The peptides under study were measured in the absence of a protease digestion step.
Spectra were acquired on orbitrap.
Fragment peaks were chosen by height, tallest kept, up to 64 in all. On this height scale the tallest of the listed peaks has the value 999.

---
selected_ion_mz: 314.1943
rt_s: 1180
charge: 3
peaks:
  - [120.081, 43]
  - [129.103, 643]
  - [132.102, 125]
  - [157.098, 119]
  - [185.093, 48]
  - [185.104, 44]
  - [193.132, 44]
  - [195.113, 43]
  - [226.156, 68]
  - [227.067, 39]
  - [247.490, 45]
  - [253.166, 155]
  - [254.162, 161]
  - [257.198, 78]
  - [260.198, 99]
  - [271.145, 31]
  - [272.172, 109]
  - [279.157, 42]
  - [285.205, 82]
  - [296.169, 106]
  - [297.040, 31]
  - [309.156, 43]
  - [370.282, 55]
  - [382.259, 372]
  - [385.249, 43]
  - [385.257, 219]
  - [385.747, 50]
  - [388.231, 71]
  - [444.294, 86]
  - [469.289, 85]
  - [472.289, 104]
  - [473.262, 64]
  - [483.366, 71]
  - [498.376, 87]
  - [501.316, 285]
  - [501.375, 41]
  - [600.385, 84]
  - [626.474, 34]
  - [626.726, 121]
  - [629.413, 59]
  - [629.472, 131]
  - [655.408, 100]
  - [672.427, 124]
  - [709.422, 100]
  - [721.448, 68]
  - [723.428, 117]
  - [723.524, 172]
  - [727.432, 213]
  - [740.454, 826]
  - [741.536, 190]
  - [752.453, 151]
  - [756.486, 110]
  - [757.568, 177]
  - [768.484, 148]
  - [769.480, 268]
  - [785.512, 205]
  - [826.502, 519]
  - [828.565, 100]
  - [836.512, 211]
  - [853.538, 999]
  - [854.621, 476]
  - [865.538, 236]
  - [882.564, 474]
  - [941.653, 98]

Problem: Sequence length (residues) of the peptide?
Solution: 8 residues long.

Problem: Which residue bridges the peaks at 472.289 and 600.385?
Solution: The residue mass of lysine (K) is 128.095, which matches the gap of 128.096.

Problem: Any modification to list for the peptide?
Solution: No reportable modification.

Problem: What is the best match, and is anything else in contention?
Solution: {"SPRKSPRL": "99%"}

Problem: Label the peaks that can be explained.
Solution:
ion	m/z
y7	853.54
int. PRK	382.26
y3	385.26
y7-NH3	836.51
y1	132.10
a2	157.10
y6	756.49
y4	472.29
b4	469.29
y5	600.39
b2	185.09
y3++	193.13

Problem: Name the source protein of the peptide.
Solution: PHD finger protein 3 (PHF3, Q92576), residues 125 to 132.

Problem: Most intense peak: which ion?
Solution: m/z 853.538 is y7: the last 7 residues (PRKSPRL), charge 1+.